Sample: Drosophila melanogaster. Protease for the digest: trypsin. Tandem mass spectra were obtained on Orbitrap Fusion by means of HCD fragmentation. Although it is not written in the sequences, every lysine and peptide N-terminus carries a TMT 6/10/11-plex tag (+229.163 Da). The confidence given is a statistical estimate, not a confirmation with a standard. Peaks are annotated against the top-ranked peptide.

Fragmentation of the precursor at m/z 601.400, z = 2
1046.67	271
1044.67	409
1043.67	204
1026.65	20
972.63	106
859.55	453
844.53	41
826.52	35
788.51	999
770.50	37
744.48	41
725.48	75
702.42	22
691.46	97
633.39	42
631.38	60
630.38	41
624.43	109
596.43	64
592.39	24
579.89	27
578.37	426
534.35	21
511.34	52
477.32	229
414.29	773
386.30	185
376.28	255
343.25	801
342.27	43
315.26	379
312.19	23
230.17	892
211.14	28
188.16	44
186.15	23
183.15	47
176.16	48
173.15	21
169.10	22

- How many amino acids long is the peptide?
  The peptide has 7 residues.

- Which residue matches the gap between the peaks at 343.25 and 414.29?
  A residue mass of 71.04, that of alanine (A), matches the observed gap of 71.04.

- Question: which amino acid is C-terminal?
  Lysine (K).

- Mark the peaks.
  y1 (376.28); y2 (477.32); y3 (578.37); y4 (691.46); y5 (788.51); y6 (859.55); b1 (343.25); b2 (414.29); b3 (511.34); b4 (624.43); b5 (725.48); b6 (826.52); y5-H2O (770.50); a1 (315.26); a2 (386.30); a4 (596.43); p-H2O++ (592.39); internal AP (169.10); internal PI-CO (183.15); internal PI (211.14); internal PIT (312.19); cleaved tag (230.17)

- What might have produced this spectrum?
  LAPITTK (prob. 0.99)

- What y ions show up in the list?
  y1, y2, y3, y4, y5 and y6.

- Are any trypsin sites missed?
  Missed cleavages: none.

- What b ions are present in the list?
  b1, b2, b3, b4, b5 and b6.

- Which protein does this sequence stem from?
  26-29kD-proteinase (CtsK1, Q9V3U6), residues 83 to 89.